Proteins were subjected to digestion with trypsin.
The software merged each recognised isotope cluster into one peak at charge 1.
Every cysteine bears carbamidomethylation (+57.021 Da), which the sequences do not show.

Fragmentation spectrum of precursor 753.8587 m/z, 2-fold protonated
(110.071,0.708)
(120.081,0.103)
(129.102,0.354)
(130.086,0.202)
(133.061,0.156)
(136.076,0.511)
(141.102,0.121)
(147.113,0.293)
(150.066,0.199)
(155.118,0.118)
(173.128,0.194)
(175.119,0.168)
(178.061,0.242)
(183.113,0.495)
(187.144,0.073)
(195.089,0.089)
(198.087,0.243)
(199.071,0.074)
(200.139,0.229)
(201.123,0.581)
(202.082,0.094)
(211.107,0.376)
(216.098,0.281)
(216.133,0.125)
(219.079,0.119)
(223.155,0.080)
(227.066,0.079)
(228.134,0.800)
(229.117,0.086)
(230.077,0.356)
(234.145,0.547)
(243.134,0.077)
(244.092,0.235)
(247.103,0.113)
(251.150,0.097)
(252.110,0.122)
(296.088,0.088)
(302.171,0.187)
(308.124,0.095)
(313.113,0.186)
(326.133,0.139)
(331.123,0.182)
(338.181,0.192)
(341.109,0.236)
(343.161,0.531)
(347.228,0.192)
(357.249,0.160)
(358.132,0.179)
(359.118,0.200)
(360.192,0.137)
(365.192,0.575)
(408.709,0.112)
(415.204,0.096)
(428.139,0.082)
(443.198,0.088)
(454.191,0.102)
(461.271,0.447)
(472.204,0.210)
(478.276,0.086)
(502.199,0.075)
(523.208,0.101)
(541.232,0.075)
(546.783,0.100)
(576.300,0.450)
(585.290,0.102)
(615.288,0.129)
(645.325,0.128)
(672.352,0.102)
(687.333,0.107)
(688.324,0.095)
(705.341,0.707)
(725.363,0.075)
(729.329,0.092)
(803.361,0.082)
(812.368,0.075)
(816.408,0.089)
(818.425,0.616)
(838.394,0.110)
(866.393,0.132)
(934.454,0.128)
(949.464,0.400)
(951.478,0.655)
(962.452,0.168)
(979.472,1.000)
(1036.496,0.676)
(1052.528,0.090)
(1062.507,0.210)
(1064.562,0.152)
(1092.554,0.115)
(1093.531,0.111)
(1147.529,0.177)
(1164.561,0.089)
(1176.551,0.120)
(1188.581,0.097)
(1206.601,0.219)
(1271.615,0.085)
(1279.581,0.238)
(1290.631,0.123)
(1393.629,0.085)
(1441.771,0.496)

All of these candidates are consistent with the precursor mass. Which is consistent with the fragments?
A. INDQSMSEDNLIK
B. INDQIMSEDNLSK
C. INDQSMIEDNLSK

Pick C, INDQSMIEDNLSK. Matching the b and y ions to the spectrum gives 9 for A, 12 for B and 14 for C.

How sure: 0.99
Marked peaks:
y1-H2O	129.102
y1-NH3	130.086
y1	147.113
a2	200.139
b2-NH3	211.107
y2-H2O	216.133
b2	228.134
y2	234.145
internal DQS-H2O	313.113
b3-NH3	326.133
internal DQS	331.123
internal EDN-H2O	341.109
b3	343.161
y3	347.228
internal EDN	359.118
b4-NH3	454.191
y4	461.271
internal IEDN	472.204
y5	576.300
y6-H2O	687.333
y6	705.341
y7	818.425
y8	949.464
y9	1036.496
y10-NH3	1147.529
y10	1164.561
y11	1279.581
y12	1393.629